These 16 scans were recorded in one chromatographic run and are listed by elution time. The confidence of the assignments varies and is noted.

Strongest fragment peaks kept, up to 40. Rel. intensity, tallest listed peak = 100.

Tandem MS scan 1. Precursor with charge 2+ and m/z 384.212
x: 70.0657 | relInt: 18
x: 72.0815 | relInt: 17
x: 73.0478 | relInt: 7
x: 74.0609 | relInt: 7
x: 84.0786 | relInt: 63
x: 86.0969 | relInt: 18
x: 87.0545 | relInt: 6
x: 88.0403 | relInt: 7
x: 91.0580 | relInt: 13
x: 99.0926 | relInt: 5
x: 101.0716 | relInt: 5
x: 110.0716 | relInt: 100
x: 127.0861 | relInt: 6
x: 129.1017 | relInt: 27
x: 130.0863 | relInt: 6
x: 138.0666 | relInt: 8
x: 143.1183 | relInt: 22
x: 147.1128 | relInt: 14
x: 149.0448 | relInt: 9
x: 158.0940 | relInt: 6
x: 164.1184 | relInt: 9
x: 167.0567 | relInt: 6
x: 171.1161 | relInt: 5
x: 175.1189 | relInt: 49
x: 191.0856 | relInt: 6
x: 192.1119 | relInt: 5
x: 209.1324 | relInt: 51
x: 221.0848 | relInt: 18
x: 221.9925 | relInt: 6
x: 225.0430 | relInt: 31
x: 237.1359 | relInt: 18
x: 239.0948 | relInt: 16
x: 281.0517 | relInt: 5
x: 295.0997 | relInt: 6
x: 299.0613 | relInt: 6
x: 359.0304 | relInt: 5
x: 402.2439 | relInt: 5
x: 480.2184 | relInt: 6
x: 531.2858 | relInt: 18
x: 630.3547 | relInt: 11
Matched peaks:
- 147.1128: y(1)+ +K
- 630.3547: y(6)+
- 129.1017: y(1)-H2O+
- 130.0863: y(1)-NH3+
- 72.0815: Imm-V
- 101.0716: Imm-Q
- 110.0716: Imm-H
Suggested sequence: HQAGQVK
Confidence: long shot, 25%
Runners-up: another sequence or form (likely, 75%)

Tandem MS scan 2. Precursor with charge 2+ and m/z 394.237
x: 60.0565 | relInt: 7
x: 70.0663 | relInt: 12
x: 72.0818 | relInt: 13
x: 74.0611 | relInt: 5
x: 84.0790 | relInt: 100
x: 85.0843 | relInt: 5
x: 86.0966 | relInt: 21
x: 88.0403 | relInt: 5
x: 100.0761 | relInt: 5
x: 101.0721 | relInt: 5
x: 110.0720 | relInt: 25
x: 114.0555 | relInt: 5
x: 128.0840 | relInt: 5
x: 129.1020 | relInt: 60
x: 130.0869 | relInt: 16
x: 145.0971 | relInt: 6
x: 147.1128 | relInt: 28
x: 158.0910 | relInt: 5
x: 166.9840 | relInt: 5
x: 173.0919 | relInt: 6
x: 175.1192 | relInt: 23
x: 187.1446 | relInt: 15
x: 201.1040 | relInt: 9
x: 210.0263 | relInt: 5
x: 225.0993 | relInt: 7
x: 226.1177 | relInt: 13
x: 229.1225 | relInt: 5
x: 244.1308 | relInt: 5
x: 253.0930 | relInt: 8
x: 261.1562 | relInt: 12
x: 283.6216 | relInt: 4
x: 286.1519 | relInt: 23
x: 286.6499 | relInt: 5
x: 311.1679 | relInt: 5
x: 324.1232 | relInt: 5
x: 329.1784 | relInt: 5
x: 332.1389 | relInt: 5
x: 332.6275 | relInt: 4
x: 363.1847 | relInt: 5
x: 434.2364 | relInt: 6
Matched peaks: no ion series assigned
Suggested sequence: unassigned

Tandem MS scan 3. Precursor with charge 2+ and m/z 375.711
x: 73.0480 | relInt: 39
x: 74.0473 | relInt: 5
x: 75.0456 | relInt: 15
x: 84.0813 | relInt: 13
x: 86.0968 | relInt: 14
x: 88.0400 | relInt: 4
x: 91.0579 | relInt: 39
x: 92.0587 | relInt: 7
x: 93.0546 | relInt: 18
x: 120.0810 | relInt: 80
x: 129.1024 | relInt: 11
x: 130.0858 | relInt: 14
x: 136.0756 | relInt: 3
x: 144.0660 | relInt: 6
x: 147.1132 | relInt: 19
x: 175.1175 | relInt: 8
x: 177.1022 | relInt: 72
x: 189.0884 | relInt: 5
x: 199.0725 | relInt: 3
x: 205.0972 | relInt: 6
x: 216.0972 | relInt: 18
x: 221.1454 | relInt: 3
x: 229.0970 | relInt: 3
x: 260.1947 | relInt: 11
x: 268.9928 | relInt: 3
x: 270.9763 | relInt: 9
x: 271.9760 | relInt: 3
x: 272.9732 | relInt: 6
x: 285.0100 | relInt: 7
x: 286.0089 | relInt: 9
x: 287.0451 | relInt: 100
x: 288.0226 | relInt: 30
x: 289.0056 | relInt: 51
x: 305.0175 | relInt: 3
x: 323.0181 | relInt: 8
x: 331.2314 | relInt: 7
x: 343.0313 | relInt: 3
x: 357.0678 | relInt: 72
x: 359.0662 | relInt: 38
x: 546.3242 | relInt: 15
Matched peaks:
- 147.1132: y(1)+ +K
- 260.1947: y(2)+ +I
- 331.2314: y(3)+ +A
- 546.3242: y(5)+ +SQ
- 205.0972: b(2)+ +GF
- 129.1024: y(1)-H2O+
- 130.0858: y(1)-NH3+
- 177.1022: a(2)+
- 84.0813: Imm-K-NH3
- 86.0968: Imm-L/I
- 120.0810: Imm-F
Suggested sequence: GFSQAIK
Confidence: long shot, 35%
Runners-up: another sequence or form (likely, 65%)

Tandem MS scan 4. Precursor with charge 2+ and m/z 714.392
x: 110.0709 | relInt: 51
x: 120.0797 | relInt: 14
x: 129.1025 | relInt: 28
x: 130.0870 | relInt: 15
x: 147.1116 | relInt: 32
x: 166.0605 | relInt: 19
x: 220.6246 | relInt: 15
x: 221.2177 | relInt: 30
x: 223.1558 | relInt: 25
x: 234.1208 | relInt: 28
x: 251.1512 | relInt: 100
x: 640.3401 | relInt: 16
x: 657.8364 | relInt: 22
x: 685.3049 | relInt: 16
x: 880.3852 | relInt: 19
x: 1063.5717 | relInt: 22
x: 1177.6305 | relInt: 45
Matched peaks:
- 147.1116: y(1)+ +K
- 1063.5717: y(9)+
- 1177.6305: y(10)+ +N
- 657.8364: y(11)++ +H
- 251.1512: b(2)+ +LH
- 129.1025: y(1)-H2O+
- 130.0870: y(1)-NH3+
- 223.1558: a(2)+
- 110.0709: Imm-H
- 120.0797: Imm-F
Suggested sequence: LHNTSNRPLTFK
Confidence: very likely, 90%
Runners-up: none in contention
Molecular formula: C63H102N20O18; Species: Streptococcus pneumoniae; Stretches of unproven order: T4-F11

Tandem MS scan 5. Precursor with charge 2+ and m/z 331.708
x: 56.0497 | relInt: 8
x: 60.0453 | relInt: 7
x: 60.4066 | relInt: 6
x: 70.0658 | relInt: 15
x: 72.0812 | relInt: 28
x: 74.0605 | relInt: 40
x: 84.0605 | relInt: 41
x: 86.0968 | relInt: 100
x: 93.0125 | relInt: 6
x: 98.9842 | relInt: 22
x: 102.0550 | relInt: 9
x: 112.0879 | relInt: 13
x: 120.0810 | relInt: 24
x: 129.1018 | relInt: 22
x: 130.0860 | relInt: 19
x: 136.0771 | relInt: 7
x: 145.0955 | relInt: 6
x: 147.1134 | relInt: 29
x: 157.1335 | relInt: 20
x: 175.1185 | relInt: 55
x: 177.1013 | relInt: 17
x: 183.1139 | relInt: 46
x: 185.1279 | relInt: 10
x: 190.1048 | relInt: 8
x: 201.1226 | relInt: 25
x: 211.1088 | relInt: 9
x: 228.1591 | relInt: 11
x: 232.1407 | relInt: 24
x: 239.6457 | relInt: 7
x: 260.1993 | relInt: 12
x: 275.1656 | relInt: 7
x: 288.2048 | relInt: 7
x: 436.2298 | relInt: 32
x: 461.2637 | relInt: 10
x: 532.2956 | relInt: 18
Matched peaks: no ion series assigned
Suggested sequence: no reliable match

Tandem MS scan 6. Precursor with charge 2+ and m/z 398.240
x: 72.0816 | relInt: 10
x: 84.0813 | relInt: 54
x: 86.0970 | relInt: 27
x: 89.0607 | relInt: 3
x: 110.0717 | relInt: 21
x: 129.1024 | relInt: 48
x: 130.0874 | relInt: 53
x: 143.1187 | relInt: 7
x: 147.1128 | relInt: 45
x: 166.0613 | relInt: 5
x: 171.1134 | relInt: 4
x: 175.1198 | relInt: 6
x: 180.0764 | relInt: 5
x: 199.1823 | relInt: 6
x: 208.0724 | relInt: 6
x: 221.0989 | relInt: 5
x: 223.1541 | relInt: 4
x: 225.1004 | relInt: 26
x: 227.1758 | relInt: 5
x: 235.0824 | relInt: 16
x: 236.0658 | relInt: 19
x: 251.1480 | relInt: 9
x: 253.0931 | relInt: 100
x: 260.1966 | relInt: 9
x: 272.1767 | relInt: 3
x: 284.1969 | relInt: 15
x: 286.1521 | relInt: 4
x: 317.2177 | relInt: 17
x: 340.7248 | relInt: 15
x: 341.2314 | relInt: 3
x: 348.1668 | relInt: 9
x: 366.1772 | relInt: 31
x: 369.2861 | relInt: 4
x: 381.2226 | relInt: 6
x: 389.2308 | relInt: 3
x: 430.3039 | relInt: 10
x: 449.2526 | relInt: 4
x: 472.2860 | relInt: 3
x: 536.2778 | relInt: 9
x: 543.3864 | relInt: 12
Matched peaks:
- 147.1128: y(1)+ +K
- 260.1966: y(2)+ +L
- 317.2177: y(3)+ +G
- 430.3039: y(4)+ +L
- 543.3864: y(5)+ +L
- 340.7248: y(6)++ +H
- 253.0931: b(2)+ +DH
- 366.1772: b(3)+ +L
- 536.2778: b(5)+ +LG
- 129.1024: y(1)-H2O+
- 130.0874: y(1)-NH3+
- 235.0824: b(2)-H2O+
- 348.1668: b(3)-H2O+
- 225.1004: a(2)+
- 389.2308: precursor-H2O++
- 143.1187: internal-LG-CO
- 171.1134: internal-LG
- 199.1823: internal-LL-CO
- 223.1541: internal-HL-CO
- 227.1758: internal-LL
- 251.1480: internal-HL
- 284.1969: internal-LLG
- 84.0813: Imm-K-NH3
- 86.0970: Imm-L/I
- 110.0717: Imm-H
Suggested sequence: DHLLGLK
Confidence: very likely, 95%
Runners-up: none in contention
Molecular formula: C36H62N10O10; Species: Streptococcus pneumoniae; Stretches of unproven order: none

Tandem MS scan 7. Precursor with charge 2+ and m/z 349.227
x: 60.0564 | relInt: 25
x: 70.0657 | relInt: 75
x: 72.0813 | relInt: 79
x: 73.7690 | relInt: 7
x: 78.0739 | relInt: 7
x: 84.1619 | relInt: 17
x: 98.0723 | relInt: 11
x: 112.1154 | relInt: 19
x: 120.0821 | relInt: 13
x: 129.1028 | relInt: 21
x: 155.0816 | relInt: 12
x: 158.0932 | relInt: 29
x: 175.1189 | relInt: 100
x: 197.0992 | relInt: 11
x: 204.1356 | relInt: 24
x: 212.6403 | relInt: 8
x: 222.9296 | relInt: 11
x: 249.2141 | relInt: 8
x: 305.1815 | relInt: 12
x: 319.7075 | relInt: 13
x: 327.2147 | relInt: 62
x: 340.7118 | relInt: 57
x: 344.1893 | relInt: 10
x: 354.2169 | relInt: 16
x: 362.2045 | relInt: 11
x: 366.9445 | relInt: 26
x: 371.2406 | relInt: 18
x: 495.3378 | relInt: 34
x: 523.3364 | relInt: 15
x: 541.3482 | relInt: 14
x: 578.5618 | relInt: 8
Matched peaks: no ion series assigned
Suggested sequence: none found

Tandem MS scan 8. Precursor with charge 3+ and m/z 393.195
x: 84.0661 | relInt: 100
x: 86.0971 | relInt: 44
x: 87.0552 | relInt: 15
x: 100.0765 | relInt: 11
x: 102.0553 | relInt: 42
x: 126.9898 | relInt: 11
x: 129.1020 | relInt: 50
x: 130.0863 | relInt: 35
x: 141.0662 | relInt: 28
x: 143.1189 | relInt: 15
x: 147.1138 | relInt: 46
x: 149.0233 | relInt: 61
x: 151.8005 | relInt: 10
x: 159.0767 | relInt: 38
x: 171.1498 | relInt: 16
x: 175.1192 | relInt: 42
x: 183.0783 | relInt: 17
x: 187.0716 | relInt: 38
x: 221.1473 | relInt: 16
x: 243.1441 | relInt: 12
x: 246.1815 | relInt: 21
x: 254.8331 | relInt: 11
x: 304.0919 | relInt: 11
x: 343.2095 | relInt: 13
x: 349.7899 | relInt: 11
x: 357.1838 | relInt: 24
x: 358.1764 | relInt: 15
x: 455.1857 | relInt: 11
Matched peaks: no ion series assigned
Suggested sequence: not identified

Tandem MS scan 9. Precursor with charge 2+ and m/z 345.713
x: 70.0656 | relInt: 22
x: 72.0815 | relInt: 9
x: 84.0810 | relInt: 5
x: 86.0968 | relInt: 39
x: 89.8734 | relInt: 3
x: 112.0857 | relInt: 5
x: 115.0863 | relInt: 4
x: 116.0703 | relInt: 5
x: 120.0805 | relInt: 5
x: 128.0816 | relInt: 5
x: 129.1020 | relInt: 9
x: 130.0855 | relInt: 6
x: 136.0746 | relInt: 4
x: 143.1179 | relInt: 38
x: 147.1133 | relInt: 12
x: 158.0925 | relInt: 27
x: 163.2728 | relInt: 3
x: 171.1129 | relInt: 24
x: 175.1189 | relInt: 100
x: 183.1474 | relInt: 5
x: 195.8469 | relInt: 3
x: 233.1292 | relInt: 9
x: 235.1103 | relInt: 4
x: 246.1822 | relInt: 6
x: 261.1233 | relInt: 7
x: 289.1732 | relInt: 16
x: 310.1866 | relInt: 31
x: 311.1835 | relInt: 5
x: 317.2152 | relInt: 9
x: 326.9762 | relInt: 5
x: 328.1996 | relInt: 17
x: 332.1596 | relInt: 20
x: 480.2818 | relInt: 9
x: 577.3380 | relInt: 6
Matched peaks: no ion series assigned
Suggested sequence: unidentified

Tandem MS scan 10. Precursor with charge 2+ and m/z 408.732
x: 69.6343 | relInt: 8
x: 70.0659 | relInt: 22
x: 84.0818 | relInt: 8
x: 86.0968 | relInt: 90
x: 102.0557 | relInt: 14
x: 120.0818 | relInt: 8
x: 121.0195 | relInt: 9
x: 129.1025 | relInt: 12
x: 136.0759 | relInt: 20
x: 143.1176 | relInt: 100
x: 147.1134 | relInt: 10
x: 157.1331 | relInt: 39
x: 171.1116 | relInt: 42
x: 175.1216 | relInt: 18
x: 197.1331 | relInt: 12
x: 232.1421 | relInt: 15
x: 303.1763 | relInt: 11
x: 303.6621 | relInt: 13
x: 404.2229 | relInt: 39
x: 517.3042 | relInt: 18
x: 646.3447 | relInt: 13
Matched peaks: no ion series assigned
Suggested sequence: none found

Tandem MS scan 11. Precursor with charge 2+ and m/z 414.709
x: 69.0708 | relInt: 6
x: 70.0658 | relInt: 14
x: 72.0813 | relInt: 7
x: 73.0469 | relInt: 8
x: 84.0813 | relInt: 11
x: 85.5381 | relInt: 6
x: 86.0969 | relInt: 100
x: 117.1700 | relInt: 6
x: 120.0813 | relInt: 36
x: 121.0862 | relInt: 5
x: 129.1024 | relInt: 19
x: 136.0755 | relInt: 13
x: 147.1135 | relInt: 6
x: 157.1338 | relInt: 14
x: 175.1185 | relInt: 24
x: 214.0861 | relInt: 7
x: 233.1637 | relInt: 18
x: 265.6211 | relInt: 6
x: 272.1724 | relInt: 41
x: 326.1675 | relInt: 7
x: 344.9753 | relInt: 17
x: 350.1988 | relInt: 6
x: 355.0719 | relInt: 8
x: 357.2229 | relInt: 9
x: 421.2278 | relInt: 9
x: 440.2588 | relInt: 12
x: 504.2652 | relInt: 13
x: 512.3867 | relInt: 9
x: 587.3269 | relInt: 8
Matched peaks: no ion series assigned
Suggested sequence: not identified

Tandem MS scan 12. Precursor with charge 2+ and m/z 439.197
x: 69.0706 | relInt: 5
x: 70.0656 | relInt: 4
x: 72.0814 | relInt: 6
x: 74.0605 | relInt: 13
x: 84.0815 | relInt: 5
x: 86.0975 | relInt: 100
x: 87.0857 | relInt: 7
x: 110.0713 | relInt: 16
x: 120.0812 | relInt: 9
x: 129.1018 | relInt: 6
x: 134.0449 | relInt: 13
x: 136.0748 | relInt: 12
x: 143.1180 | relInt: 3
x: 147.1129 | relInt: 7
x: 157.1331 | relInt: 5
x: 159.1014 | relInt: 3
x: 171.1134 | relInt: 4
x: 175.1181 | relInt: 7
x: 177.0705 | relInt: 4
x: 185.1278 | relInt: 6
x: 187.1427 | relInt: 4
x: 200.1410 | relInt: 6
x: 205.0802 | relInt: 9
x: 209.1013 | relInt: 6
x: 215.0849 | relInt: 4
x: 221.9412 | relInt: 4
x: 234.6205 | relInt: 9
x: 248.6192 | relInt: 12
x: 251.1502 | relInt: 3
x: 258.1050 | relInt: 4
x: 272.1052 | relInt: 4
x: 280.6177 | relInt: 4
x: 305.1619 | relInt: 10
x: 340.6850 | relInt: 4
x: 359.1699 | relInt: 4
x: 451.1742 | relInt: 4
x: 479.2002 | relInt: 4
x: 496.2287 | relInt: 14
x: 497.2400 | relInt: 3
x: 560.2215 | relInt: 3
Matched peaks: no ion series assigned
Suggested sequence: no peptide assigned

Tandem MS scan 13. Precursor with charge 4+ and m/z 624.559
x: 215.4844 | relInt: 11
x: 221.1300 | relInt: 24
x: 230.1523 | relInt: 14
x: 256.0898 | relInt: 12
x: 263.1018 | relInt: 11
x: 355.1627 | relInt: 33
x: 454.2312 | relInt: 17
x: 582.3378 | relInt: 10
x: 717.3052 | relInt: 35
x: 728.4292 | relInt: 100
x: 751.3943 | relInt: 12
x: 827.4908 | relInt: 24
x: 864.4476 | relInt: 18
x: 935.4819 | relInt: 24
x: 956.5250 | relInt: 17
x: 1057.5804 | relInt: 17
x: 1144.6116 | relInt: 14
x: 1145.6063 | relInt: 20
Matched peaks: no ion series assigned
Suggested sequence: no peptide assigned

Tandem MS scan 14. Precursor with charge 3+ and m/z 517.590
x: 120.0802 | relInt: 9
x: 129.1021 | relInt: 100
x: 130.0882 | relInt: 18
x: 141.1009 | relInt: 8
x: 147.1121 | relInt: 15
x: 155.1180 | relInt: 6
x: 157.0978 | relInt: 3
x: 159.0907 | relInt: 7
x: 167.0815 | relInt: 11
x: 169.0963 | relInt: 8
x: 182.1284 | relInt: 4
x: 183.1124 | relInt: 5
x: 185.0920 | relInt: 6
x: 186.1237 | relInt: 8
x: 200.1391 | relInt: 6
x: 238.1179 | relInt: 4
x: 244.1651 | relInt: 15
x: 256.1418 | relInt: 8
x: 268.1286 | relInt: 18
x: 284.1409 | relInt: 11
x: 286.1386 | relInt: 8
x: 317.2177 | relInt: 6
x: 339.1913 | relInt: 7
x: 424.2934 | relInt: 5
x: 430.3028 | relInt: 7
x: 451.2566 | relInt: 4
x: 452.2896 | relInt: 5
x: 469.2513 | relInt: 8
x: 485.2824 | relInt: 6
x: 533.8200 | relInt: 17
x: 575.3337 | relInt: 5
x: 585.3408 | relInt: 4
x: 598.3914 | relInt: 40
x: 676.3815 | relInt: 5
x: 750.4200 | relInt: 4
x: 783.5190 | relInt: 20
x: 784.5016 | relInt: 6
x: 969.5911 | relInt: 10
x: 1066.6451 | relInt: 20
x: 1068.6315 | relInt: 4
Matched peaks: no ion series assigned
Suggested sequence: unassigned
Several fragments fit a peptide of similar m/z: KAPSTPWGKPALGLK (3+, m/z 517.64): y(1)+ 147.1121, b(2)+ 200.1391, y(3)+ 317.2177, y(4)+ 430.3028, y(6)+ 598.3914, y(9)+ 969.5911, y(10)+ 1066.6451

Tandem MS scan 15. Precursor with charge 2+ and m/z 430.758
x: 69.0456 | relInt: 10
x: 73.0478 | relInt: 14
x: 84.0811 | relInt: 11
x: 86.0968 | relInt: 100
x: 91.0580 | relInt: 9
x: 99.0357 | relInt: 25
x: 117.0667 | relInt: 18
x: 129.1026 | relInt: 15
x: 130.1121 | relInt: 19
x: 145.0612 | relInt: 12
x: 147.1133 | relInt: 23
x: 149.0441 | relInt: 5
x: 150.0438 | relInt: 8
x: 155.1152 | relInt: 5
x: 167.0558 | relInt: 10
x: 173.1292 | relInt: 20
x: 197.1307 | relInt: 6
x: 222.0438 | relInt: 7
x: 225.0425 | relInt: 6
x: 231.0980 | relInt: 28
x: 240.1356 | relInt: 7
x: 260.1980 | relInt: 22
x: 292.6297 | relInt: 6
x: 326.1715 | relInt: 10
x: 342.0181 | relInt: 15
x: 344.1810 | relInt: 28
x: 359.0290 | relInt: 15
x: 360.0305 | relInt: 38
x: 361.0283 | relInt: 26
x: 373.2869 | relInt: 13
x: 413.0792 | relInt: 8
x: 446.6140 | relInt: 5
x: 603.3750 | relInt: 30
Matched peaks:
- 147.1133: y(1)+ +K
- 260.1980: y(2)+ +L
- 373.2869: y(3)+ +I
- 603.3750: y(5)+ +TE
- 145.0612: b(2)+ +GS
- 129.1026: y(1)-H2O+
- 240.1356: b(3)-H2O+
- 117.0667: a(2)+
- 326.1715: internal-LTE-H2O
- 344.1810: internal-LTE
- 84.0811: Imm-K-NH3
- 86.0968: Imm-L/I
Suggested sequence: GSLTEILK
Confidence: very likely, 85%
Runners-up: another sequence or form (long shot, 15%)
Molecular formula: C38H69N9O13; Species: Streptococcus pneumoniae; Stretches of unproven order: G1-S2, T4-E5

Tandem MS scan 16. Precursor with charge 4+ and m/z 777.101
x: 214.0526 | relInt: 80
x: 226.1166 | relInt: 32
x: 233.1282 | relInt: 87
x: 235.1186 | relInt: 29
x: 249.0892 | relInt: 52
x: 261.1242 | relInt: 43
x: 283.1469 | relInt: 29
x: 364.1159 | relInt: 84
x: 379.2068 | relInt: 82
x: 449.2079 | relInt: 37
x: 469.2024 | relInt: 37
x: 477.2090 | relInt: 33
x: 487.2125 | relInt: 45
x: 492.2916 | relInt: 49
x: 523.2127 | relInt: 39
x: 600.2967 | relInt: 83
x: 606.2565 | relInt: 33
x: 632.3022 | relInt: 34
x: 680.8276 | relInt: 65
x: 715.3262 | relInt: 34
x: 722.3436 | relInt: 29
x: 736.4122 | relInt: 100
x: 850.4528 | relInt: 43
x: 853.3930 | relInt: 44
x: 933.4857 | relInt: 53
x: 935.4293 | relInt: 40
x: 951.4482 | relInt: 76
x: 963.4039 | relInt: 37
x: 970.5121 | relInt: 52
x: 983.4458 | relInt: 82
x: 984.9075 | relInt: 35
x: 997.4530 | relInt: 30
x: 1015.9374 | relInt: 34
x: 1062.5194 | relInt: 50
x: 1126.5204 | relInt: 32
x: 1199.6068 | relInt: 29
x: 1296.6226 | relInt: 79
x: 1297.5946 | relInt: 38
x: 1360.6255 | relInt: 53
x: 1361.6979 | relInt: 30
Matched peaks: no ion series assigned
Suggested sequence: not identified

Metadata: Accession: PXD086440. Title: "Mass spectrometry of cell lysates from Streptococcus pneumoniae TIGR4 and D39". The study covers Streptococcus pneumoniae TIGR4 and Streptococcus pneumoniae D39. Conditions of this sample: strain: TIGR4; genotype: wild type; material: cell lysate; extract: size-exclusion fractions 4-5, >10 kDa, SDS-PAGE band. Protease used: trypsin. Analysis was carried out on Q Exactive HF.